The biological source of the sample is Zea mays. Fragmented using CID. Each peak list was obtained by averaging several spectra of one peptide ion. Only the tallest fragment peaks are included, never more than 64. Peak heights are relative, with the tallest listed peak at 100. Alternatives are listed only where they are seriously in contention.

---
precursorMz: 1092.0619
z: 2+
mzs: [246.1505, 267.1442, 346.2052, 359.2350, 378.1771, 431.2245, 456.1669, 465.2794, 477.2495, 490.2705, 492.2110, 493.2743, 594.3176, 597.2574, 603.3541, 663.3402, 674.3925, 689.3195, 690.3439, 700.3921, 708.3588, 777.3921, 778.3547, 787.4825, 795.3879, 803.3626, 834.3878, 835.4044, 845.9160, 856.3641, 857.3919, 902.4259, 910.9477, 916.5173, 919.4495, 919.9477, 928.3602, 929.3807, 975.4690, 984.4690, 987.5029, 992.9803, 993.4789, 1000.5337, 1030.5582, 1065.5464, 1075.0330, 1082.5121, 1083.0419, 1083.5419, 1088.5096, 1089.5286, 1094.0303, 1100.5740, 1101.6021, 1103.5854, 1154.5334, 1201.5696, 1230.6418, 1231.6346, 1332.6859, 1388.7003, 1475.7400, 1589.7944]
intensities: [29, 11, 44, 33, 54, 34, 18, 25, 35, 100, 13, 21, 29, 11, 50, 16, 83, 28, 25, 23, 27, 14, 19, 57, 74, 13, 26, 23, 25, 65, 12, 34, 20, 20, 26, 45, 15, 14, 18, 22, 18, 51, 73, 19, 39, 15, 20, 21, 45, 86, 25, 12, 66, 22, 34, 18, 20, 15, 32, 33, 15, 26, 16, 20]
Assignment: VVFFTNSGTEANELALMIAR
Conf.: 99%
Molecular formula: C97H155N25O30S | Theoretical neutral mass: 2182.1092 Da | Intensity explained: 66% | Residues whose order the peaks leave open: G8-T9, A19-R20
Matched peaks: 246.1505 -> y2, 346.2052 -> b3, 359.2350 -> y3, 465.2794 -> a4, 490.2705 -> y4, 493.2743 -> b4, 594.3176 -> b5, 603.3541 -> y5, 674.3925 -> y6, 690.3439 -> b6-H2O, 708.3588 -> b6, 777.3921 -> b7-H2O, 778.3547 -> b7-NH3, 787.4825 -> y7, 795.3879 -> b7, 834.3878 -> b8-H2O, 835.4044 -> b8-NH3, 845.9160 -> y16 2+, 910.9477 -> y17-NH3 2+, 916.5173 -> y8, 919.4495 -> y17 2+, 919.9477 -> y17 2+ isotope, 984.4690 -> y18-NH3 2+, 992.9803 -> y18 2+, 993.4789 -> y18 2+ isotope, 1030.5582 -> y9, 1082.5121 -> b10, 1083.0419 -> prec-H2O 2+, 1083.5419 -> prec-NH3 2+, 1101.6021 -> y10, 1230.6418 -> y11, 1231.6346 -> y11 isotope, 1388.7003 -> y13, 1475.7400 -> y14, 1589.7944 -> y15